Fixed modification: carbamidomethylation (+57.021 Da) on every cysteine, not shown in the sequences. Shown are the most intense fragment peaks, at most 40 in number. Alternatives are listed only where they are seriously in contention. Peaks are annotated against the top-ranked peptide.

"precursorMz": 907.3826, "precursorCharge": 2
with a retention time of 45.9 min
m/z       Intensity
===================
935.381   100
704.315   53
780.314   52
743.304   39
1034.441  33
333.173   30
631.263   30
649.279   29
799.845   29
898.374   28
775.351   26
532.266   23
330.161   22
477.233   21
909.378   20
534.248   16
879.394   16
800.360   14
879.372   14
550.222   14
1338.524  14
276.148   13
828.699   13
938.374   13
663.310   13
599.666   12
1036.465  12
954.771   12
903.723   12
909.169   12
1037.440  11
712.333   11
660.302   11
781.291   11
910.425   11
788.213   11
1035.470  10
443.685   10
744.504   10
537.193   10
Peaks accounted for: 276.148 -> y2 | 330.161 -> b3 | 333.173 -> y3 | 477.233 -> b4 | 532.266 -> y5 | 534.248 -> b5 | 631.263 -> b6-H2O | 649.279 -> b6 | 704.315 -> y7 | 775.351 -> y8 | 780.314 -> b7 | 879.394 -> b8 | 898.374 -> parent-H2O++ | 935.381 -> y9 | 1034.441 -> y10
Peptide matches:
  TDIFGDMVCAGDAQGEK, 0.99
Elemental formula: C74H116N20O29S2 | Calculated monoisotopic mass: 1812.7659 Da | Cleavages seen: 11 of 16 | Precursor neutral mass: 1812.751 Da

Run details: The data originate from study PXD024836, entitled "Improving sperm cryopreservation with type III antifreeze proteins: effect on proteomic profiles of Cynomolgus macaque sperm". The sample: organism: Macaca fascicularis; material: sperm. Protein digestion was performed with trypsin. Note that the instrument was timsTOF Pro.